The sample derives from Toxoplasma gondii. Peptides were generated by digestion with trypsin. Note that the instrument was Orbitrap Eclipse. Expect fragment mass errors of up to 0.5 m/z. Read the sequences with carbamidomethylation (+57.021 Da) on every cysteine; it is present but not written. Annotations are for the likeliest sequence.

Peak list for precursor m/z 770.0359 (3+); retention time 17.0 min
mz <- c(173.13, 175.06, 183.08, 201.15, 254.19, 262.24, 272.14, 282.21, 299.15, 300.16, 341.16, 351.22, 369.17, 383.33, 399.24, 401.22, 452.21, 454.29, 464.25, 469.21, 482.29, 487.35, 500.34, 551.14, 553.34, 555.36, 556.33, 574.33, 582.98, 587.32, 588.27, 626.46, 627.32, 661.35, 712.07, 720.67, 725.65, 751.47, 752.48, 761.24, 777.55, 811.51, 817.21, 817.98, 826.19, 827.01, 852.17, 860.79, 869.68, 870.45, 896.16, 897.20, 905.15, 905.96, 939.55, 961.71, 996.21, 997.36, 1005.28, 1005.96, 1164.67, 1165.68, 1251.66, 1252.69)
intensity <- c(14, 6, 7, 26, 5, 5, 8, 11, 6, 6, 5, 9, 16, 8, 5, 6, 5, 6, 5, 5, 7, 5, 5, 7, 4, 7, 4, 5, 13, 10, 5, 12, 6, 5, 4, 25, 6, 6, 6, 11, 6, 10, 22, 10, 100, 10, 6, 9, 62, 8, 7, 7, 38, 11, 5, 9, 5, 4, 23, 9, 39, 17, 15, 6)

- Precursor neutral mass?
  Neutral mass: 2307.086 Da; formula: (m/z − 1.00728) × 3.

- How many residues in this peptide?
  22 residues in total.

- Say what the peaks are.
  175.06: y1 +R
262.24: y2 +S
399.24: y3 +H
587.32: y5 +ST
811.51: y7 +SH
1164.67: y10 +PQQ
582.98: y10(2+)
1251.66: y11 +S
626.46: y11(2+)
720.67: y13(2+) +ST
777.55: y14(2+) +N
826.19: y15(2+) +P
869.68: y16(2+) +S
961.71: y18(2+) +LA
1005.28: y19(2+) +S
201.15: b2 +EA
183.08: b2-H2O
282.21: b3-H2O
369.17: b4-H2O
553.34: b6-H2O
173.13: a2
905.15: y17(2+) or b18(2+)
588.27: y5 iso1
1165.68: y10 iso1
1252.69: y11 iso1

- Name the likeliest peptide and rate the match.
  EAVSLASPNSTSPQQSHSTHSR (very strong, 99%)

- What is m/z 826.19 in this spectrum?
  Ion y15(2+) is the peak at m/z 826.19: the last 15 residues (PNSTSPQQSHSTHSR), charge 2+.

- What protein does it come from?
  Adaptin c-terminal domain-containing protein (TGME49_272600, S8F1V8), residues 828 to 849.

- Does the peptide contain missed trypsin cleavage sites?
  There are none.